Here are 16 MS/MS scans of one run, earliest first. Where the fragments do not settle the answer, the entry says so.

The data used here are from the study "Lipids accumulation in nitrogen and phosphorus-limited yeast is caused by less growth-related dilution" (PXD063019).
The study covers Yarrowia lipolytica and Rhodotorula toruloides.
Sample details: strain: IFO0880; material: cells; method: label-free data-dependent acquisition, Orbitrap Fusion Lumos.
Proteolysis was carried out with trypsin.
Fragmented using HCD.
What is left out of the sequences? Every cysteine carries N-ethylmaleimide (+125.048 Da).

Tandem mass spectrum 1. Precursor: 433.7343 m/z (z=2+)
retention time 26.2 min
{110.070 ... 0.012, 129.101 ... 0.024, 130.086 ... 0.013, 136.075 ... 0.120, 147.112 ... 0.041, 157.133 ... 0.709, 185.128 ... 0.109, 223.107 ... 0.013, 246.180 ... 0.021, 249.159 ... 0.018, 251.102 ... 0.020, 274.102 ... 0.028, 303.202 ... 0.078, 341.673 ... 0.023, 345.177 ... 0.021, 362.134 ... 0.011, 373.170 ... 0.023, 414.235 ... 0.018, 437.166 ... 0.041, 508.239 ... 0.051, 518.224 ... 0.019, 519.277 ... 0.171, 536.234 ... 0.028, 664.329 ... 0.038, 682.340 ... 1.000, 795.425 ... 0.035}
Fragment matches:
| m/z | ion |
|---|---|
| 147.11 | y_1 +K |
| 246.18 | y_2 +V |
| 303.20 | y_3 +G |
| 519.28 | y_5 +SE |
| 682.34 | y_6 +Y |
| 341.67 | y_6(2+) |
| 795.43 | y_7 +I |
| 185.13 | b_2 +AI |
| 129.10 | y_1-H2O |
| 130.09 | y_1-NH3 |
| 414.24 | y_4-H2O |
| 664.33 | y_6-H2O |
| 157.13 | a_2 |
| 223.11 | internal YS-CO |
| 251.10 | internal YS |
| 274.10 | internal SEG |
| 373.17 | internal SEGV |
| 437.17 | internal YSEG |
| 136.08 | immonium Y |
Proposed sequence: AIYSEGVK
Match confidence: near certain

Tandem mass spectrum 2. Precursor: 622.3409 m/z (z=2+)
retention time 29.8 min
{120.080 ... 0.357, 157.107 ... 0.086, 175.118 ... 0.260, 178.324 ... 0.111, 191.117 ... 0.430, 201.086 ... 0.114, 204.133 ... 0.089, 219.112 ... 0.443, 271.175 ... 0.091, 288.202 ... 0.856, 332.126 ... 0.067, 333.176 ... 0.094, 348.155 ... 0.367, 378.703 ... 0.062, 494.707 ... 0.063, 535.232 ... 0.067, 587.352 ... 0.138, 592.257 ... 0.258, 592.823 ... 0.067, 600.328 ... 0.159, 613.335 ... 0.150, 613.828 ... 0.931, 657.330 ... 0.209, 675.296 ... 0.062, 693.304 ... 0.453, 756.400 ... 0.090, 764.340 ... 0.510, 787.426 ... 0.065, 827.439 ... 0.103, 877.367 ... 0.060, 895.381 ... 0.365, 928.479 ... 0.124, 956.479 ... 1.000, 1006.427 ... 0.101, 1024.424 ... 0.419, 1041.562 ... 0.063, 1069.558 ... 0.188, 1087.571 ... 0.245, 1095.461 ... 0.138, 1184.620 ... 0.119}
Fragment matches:
| m/z | ion |
|---|---|
| 175.12 | y_1 +R |
| 288.20 | y_2 +L |
| 587.35 | y_5 +VAE |
| 787.43 | y_7 +AE |
| 1087.57 | y_11 |
| 657.33 | b_7 |
| 756.40 | b_8 +V |
| 378.70 | b_8(2+) |
| 827.44 | b_9 +A |
| 956.48 | b_10 +E |
| 1069.56 | b_11 +L |
| 157.11 | y_1-H2O |
| 271.18 | y_2-NH3 |
| 928.48 | a_10 |
| 1041.56 | a_11 |
| 613.34 | prec-H2O(2+) |
| 613.83 | prec-NH3(2+) |
| 201.09 | internal AE |
Proposed sequence: RAGTAAEVAELR
Match confidence: near certain
Another precursor seems to contribute: FAEMATGSDEGK/2 at m/z 621.77, with y_2 204.13, b_2 219.11, y_3 333.18, b_3 348.16, y_5 535.23, y_6 592.26, y_7 693.30, y_8 764.34, y_9 895.38, y_10 1024.42, y_11 1095.46

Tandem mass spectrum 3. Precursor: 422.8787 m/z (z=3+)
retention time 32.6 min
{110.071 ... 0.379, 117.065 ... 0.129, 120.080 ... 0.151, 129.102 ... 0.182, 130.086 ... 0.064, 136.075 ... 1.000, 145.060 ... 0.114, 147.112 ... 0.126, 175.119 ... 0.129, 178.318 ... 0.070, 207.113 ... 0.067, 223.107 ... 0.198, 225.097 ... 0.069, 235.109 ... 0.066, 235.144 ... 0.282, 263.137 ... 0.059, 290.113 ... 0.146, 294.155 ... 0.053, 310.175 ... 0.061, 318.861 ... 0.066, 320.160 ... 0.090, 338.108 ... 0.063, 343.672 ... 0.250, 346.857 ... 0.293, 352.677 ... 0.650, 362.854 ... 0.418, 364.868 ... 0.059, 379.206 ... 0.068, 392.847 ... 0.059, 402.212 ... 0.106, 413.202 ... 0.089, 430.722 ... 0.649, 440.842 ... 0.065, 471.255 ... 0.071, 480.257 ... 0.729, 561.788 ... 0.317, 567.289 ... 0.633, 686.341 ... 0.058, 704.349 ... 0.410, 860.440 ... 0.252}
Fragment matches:
| m/z | ion |
|---|---|
| 175.12 | y_1 +R |
| 379.21 | y_3 +GF |
| 480.26 | y_4 +T |
| 567.29 | y_5 +S |
| 704.35 | y_6 +H |
| 352.68 | y_6(2+) |
| 402.21 | y_7(2+) +V |
| 860.44 | y_8 +G |
| 430.72 | y_8(2+) |
| 561.79 | y_10(2+) +YV |
| 145.06 | b_2 +GS |
| 686.34 | y_6-H2O |
| 343.67 | y_6-H2O(2+) |
| 471.26 | y_9-H2O(2+) |
| 290.11 | b_3-H2O |
| 117.07 | a_2 |
| 225.10 | internal HS |
| 235.14 | internal YV-CO |
| 263.14 | internal YV |
| 294.16 | internal GVH |
| 320.16 | internal YVG |
| 110.07 | immonium H |
| 120.08 | immonium F |
| 136.08 | immonium Y |
Proposed sequence: GSYVGVHSTGFR
Match confidence: near certain

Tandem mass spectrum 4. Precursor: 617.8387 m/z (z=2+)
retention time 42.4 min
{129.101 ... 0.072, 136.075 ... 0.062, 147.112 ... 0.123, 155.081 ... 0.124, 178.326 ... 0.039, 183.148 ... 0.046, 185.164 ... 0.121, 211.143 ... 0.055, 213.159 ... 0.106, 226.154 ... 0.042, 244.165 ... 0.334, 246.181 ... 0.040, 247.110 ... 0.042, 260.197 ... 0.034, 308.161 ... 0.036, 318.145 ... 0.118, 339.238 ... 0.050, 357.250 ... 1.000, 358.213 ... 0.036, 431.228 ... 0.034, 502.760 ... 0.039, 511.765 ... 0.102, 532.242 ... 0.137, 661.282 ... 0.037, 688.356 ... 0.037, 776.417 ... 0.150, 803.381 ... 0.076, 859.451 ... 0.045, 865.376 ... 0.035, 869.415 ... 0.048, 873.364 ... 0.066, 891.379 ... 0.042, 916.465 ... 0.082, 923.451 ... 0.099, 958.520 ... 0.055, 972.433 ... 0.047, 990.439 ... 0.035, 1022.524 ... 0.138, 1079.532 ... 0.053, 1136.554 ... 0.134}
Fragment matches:
| m/z | ion |
|---|---|
| 147.11 | y_1 +K |
| 776.42 | y_8 |
| 923.45 | y_9 +M[+15.9949] |
| 1022.52 | y_10 +V |
| 511.77 | y_10(2+) |
| 213.16 | b_2 +IV |
| 129.10 | y_1-H2O |
| 859.45 | y_9-CH4SO |
| 958.52 | y_10-CH4SO |
| 502.76 | y_10-H2O(2+) |
| 185.16 | a_2 |
Proposed sequence: IVVM[+15.9949]SATLDAAK
Match confidence: very likely

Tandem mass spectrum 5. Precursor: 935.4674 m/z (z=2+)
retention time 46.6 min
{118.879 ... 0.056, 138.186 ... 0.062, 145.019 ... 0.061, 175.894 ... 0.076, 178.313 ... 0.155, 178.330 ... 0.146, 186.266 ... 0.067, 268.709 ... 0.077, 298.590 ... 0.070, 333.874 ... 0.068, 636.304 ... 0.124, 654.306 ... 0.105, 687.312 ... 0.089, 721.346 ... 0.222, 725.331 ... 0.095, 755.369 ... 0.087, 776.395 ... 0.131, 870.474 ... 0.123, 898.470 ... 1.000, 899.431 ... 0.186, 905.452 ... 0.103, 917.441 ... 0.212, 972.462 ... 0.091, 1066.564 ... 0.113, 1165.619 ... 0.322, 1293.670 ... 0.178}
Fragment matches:
| m/z | ion |
|---|---|
| 972.46 | y_10 |
| 898.47 | b_9 |
| 1066.56 | b_11 +PA |
| 1165.62 | b_12 +V |
| 1293.67 | b_13 +Q |
| 776.40 | b_15(2+) +EE |
| 870.47 | a_9 |
| 654.31 | internal PAVQEE |
Proposed sequence: RVAENGSALPAVQEEAASA
Match confidence: very likely

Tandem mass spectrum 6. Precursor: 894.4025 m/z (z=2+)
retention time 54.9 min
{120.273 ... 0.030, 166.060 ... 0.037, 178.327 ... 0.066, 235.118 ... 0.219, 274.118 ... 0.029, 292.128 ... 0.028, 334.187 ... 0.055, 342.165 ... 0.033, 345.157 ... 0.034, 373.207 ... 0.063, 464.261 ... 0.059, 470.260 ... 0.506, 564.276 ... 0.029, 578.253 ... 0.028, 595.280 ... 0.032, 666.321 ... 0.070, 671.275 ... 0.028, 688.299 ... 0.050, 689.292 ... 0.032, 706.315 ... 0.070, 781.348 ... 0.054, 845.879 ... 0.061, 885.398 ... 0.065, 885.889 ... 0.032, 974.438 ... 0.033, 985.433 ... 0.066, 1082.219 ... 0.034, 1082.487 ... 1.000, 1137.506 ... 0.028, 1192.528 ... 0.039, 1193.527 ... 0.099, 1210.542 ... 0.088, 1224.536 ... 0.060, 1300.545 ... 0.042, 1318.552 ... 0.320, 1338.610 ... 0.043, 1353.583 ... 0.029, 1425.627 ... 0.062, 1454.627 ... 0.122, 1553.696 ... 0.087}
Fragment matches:
| m/z | ion |
|---|---|
| 464.26 | y_4 |
| 666.32 | y_6 +SD |
| 781.35 | y_7 +D |
| 985.43 | y_9 +GF |
| 1082.49 | y_10 +P |
| 1210.54 | y_11 +Q |
| 1338.61 | y_12 +Q |
| 1425.63 | y_13 +S |
| 292.13 | b_3 +FGS |
| 578.25 | b_6 +ASQ |
| 706.32 | b_7 +Q |
| 1192.53 | y_11-H2O |
| 1193.53 | y_11-NH3 |
| 274.12 | b_3-H2O |
| 345.16 | b_4-H2O |
| 688.30 | b_7-H2O |
| 689.29 | b_7-NH3 |
| 885.40 | prec-H2O(2+) |
| 885.89 | prec-NH3(2+) |
Proposed sequence: FGSASQQPGFDSDAFAR
Match confidence: near certain

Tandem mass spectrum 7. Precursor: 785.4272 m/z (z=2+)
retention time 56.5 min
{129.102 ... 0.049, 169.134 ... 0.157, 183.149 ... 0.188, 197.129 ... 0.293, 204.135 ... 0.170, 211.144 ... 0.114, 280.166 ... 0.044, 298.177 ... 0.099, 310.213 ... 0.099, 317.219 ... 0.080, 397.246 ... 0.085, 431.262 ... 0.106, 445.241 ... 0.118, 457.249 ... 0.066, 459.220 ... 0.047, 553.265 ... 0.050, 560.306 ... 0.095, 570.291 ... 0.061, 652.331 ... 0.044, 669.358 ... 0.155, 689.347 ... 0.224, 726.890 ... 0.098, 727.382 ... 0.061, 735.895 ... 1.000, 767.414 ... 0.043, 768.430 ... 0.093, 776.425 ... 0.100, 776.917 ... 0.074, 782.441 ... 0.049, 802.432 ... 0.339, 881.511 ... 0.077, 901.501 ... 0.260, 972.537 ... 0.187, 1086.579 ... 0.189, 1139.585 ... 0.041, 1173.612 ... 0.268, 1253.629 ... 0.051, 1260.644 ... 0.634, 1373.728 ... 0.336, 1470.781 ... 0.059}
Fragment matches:
| m/z | ion |
|---|---|
| 204.14 | y_2 +GK |
| 317.22 | y_3 +L |
| 431.26 | y_4 +N |
| 560.31 | y_5 +E |
| 689.35 | y_6 +E |
| 802.43 | y_7 +I |
| 901.50 | y_8 +V |
| 972.54 | y_9 +A |
| 1086.58 | y_10 +N |
| 1173.61 | y_11 +S |
| 1260.64 | y_12 +S |
| 1373.73 | y_13 +L |
| 1470.78 | y_14 +P |
| 735.90 | y_14(2+) |
| 197.13 | b_2 +VP |
| 310.21 | b_3 +L |
| 397.25 | b_4 +S |
| 669.36 | b_7 +SNA |
| 768.43 | b_8 +V |
| 881.51 | b_9 +I |
| 1253.63 | b_12 +EEN |
| 129.10 | y_1-H2O |
| 726.89 | y_14-H2O(2+) |
| 727.38 | y_14-NH3(2+) |
| 652.33 | b_7-NH3 |
| 169.13 | a_2 |
| 776.43 | prec-H2O(2+) |
| 776.92 | prec-NH3(2+) |
| 183.15 | internal PL-CO |
| 211.14 | internal PL |
| 280.17 | internal PLS-H2O |
| 298.18 | internal PLS |
| 570.29 | internal PLSSNA |
Proposed sequence: VPLSSNAVIEENLGK
Match confidence: near certain

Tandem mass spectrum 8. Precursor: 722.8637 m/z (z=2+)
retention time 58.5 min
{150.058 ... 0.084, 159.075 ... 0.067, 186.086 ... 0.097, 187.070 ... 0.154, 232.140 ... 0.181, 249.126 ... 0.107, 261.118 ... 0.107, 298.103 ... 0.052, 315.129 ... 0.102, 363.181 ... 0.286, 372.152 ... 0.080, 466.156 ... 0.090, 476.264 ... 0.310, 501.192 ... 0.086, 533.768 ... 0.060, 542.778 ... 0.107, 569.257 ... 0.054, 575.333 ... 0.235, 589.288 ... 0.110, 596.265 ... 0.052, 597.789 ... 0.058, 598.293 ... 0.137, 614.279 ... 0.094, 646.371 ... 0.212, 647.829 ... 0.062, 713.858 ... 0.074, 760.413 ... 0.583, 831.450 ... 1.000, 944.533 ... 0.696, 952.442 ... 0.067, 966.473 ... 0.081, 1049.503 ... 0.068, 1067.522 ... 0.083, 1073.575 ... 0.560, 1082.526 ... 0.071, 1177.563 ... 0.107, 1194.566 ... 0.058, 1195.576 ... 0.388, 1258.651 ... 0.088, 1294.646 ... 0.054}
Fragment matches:
| m/z | ion |
|---|---|
| 232.14 | y_2 +GR |
| 363.18 | y_3 +M |
| 476.26 | y_4 +I |
| 575.33 | y_5 +V |
| 646.37 | y_6 +A |
| 760.41 | y_7 +N |
| 831.45 | y_8 +A |
| 944.53 | y_9 +L |
| 1073.58 | y_10 +E |
| 1258.65 | y_12 +GQ |
| 187.07 | b_2 +GE |
| 372.15 | b_4 +GQ |
| 501.19 | b_5 +E |
| 614.28 | b_6 +L |
| 596.27 | b_6-H2O |
| 952.44 | b_10-NH3 |
| 1195.58 | b_12-H2O |
| 159.08 | a_2 |
| 713.86 | prec-H2O(2+) |
| 186.09 | internal GQ |
| 315.13 | internal EGQ |
Proposed sequence: GEGQELANAVIMGR
Match confidence: near certain

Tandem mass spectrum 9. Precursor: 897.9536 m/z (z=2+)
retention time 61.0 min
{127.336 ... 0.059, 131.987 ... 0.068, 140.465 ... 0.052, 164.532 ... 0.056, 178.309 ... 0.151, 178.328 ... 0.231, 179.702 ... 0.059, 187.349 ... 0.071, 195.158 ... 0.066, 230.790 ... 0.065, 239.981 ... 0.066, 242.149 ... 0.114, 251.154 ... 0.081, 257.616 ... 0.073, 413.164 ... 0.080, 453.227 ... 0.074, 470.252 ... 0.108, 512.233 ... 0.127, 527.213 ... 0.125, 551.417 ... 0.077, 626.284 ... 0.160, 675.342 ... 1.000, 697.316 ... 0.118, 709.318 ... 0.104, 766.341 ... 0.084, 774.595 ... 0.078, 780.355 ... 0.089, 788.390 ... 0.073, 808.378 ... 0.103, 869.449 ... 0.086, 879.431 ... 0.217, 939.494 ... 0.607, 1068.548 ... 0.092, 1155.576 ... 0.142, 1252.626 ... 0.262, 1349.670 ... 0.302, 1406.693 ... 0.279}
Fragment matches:
| m/z | ion |
|---|---|
| 939.49 | y_9 |
| 470.25 | y_9(2+) |
| 1068.55 | y_10 +E |
| 1155.58 | y_11 +S |
| 1252.63 | y_12 +P |
| 1349.67 | y_13 +P |
| 675.34 | y_13(2+) |
| 1406.69 | y_14 +G |
| 869.45 | y_17(2+) +IAF |
| 242.15 | b_3 +GIA |
Proposed sequence: GIAFGPPSEPPVDTSPAR
Match confidence: very likely

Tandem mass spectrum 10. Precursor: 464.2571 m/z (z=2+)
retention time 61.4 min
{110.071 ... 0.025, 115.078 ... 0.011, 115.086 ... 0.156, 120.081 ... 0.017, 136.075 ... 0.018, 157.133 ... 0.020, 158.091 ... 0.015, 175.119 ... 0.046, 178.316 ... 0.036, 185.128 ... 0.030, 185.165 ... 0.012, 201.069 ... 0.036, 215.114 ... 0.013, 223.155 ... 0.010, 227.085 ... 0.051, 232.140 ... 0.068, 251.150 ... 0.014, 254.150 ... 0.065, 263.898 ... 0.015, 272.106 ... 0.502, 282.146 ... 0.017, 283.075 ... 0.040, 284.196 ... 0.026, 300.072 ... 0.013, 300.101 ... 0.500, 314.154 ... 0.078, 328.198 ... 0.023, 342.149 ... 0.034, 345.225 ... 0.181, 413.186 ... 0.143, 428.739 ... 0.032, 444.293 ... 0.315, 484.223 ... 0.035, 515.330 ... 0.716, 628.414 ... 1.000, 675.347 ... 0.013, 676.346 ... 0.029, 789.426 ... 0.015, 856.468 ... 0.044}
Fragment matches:
| m/z | ion |
|---|---|
| 175.12 | y_1 +R |
| 232.14 | y_2 +G |
| 345.23 | y_3 +L |
| 444.29 | y_4 +V |
| 515.33 | y_5 +A |
| 628.41 | y_6 +L |
| 856.47 | y_7 +C |
| 428.74 | y_7(2+) |
| 300.10 | b_2 +AC |
| 413.19 | b_3 +L |
| 484.22 | b_4 +A |
| 158.09 | y_1-NH3 |
| 215.11 | y_2-NH3 |
| 328.20 | y_3-NH3 |
| 272.11 | a_2 |
| 157.13 | internal LA-CO |
| 185.13 | internal LA |
| 284.20 | internal LAV |
| 314.15 | internal CL-CO |
| 342.15 | internal CL |
Proposed sequence: ACLAVLGR
Match confidence: near certain

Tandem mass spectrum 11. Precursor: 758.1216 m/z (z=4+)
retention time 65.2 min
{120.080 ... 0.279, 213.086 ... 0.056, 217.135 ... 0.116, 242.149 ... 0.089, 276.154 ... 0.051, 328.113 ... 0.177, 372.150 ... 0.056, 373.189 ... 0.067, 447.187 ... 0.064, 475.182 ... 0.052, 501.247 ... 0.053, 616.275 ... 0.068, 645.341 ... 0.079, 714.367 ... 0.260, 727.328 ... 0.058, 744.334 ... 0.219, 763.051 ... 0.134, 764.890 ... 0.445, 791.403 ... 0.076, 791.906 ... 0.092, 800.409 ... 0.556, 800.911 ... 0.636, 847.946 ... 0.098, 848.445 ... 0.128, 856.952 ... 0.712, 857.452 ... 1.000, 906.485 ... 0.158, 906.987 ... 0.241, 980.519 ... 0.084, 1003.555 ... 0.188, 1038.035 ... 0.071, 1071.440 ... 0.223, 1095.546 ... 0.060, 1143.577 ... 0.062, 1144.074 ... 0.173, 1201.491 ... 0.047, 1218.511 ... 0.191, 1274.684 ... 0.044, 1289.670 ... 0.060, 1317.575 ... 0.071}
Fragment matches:
| m/z | ion |
|---|---|
| 276.15 | y_2 +EK |
| 1003.56 | y_8 |
| 714.37 | y_12(2+) |
| 764.89 | y_13(2+) +T |
| 800.41 | y_14(2+) +A |
| 856.95 | y_15(2+) +L |
| 906.49 | y_16(2+) +V |
| 1143.58 | y_20(2+) |
| 373.19 | b_3 +MLQ |
| 501.25 | b_4 +Q |
| 616.28 | b_5 +D |
| 744.33 | b_6 +Q |
| 1071.44 | b_9 +PDD |
| 1218.51 | b_10 +F |
| 1317.58 | b_11 +V |
| 791.40 | y_14-H2O(2+) |
| 847.95 | y_15-H2O(2+) |
| 848.45 | y_15-NH3(2+) |
| 1201.49 | b_10-NH3 |
| 217.14 | a_2 |
| 213.09 | internal PD |
| 242.15 | internal LQ |
| 328.11 | internal PDD |
| 372.15 | internal QQD |
| 475.18 | internal PDDF |
| 120.08 | immonium F |
| 791.91 | y_14-H2O(2+) isotope |
| 800.91 | y_14(2+) isotope |
| 857.45 | y_15(2+) isotope |
| 906.99 | y_16(2+) isotope |
Proposed sequence: MLQQDQPDDFVLATGETHPVREFVEK
Match confidence: very likely

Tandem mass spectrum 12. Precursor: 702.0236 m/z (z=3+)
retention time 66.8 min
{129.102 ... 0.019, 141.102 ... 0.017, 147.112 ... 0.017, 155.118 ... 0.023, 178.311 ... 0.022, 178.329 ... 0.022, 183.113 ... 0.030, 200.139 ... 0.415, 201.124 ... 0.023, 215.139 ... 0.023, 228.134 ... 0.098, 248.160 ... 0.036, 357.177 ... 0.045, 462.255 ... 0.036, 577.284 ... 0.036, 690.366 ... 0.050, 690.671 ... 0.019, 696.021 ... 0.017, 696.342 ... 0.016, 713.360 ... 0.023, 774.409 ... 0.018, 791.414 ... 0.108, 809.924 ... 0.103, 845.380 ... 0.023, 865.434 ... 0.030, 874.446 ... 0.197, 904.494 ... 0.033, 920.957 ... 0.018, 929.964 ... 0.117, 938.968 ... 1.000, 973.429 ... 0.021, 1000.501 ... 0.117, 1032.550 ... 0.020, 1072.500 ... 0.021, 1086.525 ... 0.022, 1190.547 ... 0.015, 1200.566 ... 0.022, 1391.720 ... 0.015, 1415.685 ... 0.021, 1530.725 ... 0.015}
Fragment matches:
| m/z | ion |
|---|---|
| 147.11 | y_1 +K |
| 248.16 | y_2 +T |
| 462.26 | y_4 +DV |
| 577.28 | y_5 +D |
| 690.37 | y_6 +I |
| 791.41 | y_7 +T |
| 904.49 | y_8 +L |
| 1032.55 | y_9 +Q |
| 1391.72 | y_12 +PFD |
| 774.41 | y_13(2+) +R |
| 809.92 | y_14(2+) +A |
| 874.45 | y_15(2+) +E |
| 938.97 | y_16(2+) +E |
| 228.13 | b_2 +NI |
| 357.18 | b_3 +E |
| 713.36 | b_6 +EAR |
| 1072.50 | b_9 +PFD |
| 1200.57 | b_10 +Q |
| 129.10 | y_1-H2O |
| 865.43 | y_15-H2O(2+) |
| 929.96 | y_16-H2O(2+) |
| 200.14 | a_2 |
| 696.02 | prec-H2O(3+) |
| 696.34 | prec-NH3(3+) |
| 183.11 | internal VT-H2O |
| 201.12 | internal VT |
| 215.14 | internal LT |
Proposed sequence: NIEEARPFDQLTIDDVTK
Match confidence: near certain

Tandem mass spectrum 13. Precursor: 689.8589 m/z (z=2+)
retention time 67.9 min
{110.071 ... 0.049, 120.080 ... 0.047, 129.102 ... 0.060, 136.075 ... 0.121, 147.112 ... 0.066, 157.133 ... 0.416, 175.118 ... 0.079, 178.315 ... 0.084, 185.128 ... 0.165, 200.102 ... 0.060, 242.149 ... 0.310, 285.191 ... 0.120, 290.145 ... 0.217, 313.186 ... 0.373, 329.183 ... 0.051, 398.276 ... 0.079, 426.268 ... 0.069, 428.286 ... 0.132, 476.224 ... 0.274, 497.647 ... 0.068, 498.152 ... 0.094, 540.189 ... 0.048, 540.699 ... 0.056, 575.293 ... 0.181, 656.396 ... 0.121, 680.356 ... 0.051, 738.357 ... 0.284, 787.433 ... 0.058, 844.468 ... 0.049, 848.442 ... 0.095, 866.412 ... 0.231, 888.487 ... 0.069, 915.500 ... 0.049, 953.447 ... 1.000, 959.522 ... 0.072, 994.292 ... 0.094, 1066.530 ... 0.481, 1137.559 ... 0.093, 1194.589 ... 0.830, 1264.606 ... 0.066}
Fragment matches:
| m/z | ion |
|---|---|
| 175.12 | y_1 +R |
| 290.15 | y_2 +D |
| 476.22 | y_3 +W |
| 575.29 | y_4 +V |
| 738.36 | y_5 +Y |
| 866.41 | y_6 +Q |
| 953.45 | y_7 +S |
| 1066.53 | y_8 +L |
| 1137.56 | y_9 +A |
| 1194.59 | y_10 +G |
| 185.13 | b_2 +AI |
| 242.15 | b_3 +G |
| 313.19 | b_4 +A |
| 426.27 | b_5 +L |
| 157.13 | a_2 |
| 285.19 | a_4 |
| 398.28 | a_5 |
| 329.18 | internal LSQ |
| 136.08 | immonium Y |
Proposed sequence: AIGALSQYVWDR
Match confidence: near certain

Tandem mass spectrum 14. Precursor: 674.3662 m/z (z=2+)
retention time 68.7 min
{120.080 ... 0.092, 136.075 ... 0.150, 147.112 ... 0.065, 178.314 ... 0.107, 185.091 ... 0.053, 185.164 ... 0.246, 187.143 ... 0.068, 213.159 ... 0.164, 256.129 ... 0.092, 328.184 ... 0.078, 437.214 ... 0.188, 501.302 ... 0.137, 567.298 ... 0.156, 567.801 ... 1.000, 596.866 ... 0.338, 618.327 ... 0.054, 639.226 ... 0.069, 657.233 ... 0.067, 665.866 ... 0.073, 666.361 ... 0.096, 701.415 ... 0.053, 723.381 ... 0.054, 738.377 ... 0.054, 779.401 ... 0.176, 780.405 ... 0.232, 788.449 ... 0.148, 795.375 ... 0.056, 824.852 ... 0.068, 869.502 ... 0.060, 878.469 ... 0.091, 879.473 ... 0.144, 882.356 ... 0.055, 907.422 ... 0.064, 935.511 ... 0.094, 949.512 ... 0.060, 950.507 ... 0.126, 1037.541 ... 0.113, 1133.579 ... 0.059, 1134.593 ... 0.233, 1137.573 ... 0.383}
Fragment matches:
| m/z | ion |
|---|---|
| 779.40 | y_7 |
| 878.47 | y_8 +V |
| 949.51 | y_9 +A |
| 1133.58 | y_11 +PS |
| 567.30 | y_11(2+) |
| 187.14 | a_2 |
| 120.08 | immonium F |
Proposed sequence: LTPSAVGEAIFSR
Match confidence: very likely

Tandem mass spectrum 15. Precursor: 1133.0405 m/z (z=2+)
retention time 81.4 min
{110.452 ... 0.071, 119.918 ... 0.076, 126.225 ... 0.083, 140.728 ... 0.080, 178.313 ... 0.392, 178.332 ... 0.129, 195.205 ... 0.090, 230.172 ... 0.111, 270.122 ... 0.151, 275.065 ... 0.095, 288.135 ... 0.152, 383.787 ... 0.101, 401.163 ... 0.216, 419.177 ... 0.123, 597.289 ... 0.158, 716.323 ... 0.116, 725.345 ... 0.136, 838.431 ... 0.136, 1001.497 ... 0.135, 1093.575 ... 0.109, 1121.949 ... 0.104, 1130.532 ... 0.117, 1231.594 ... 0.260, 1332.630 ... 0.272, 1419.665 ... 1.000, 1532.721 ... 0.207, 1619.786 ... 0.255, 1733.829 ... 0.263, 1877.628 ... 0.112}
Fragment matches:
| m/z | ion |
|---|---|
| 597.29 | y_5 |
| 725.35 | y_6 +Q |
| 838.43 | y_7 +L |
| 1001.50 | y_8 +Y |
| 1130.53 | y_9 +E |
| 1231.59 | y_10 +T |
| 1332.63 | y_11 +T |
| 1419.67 | y_12 +S |
| 1619.79 | y_14 +SI |
| 1733.83 | y_15 +N |
| 288.14 | b_2 +WT |
| 419.18 | b_3 +M |
| 270.12 | b_2-H2O |
| 401.16 | b_3-H2O |
Proposed sequence: WTMLNSISTTEYLQYEGTK
Match confidence: near certain

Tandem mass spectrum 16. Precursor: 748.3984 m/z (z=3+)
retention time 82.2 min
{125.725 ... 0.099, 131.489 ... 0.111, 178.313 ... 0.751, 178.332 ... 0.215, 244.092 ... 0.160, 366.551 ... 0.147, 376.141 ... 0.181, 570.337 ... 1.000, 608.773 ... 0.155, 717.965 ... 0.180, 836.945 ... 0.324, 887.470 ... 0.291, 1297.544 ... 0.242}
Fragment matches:
| m/z | ion |
|---|---|
| 570.34 | y_10(2+) |
| 836.95 | y_15(2+) |
| 887.47 | y_16(2+) +T |
| 244.09 | b_2 +QD |
Proposed sequence: QDLLTSFPSDPPSAFVPLRR
Match confidence: toss-up